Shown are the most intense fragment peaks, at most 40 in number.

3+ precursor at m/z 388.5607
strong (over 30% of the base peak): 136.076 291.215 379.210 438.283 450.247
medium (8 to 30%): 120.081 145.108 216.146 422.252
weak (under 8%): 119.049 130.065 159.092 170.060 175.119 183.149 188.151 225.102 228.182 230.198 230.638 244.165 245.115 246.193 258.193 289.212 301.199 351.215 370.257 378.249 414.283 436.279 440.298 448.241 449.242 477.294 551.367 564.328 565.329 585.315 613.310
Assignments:
* 291.215 = y1
* 450.247 = b3
* 438.283 = y2
* 136.076 = Y immonium
* 379.210 = b2
* 120.081 = F immonium
* 145.108 = cleaved tag
* 216.146 = b1
* 422.252 = a3
* 585.315 = a4
* 351.215 = a2
* 188.151 = a1
* 551.367 = y3
* 613.310 = b4
Putative peptide: (+144.10)-AYAYLFK(+144.10), 0.99
Theoretical neutral mass: 1162.6630 Da
Error: -2.4 ppm
Cleavages seen: 6 of 6
Species: Mus musculus
Measured neutral mass: 1162.660 Da

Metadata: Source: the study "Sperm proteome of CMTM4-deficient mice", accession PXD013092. Organism of origin: Mus musculus. Experimental condition: material: sperm; itraq mix: Cmtm4 knockout and wild type. The digestion used trypsin. Analysis was carried out on Q Exactive.